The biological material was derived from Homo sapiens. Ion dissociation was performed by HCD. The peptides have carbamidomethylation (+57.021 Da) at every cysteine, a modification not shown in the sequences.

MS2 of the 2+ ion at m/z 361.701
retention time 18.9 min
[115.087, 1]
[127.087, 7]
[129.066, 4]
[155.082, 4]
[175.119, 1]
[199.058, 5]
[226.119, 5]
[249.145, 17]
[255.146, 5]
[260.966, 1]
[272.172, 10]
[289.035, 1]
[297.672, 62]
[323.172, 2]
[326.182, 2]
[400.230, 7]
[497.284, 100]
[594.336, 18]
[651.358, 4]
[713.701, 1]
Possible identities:
* AGPPQPR, 99%
Calculated monoisotopic mass: 721.3871 Da
Precursor neutral mass: 721.387 Da
Order not shown by the fragments: none
Peak identities: GP-CO internal = 127.087 | b2 = 129.066 | GP internal = 155.082 | y1 = 175.119 | b3 = 226.119 | y4++ = 249.145 | y2-NH3 = 255.146 | y2 = 272.172 | y5++ = 297.672 | b4 = 323.172 | y6++ = 326.182 | y3 = 400.230 | y4 = 497.284 | y5 = 594.336 | y6 = 651.358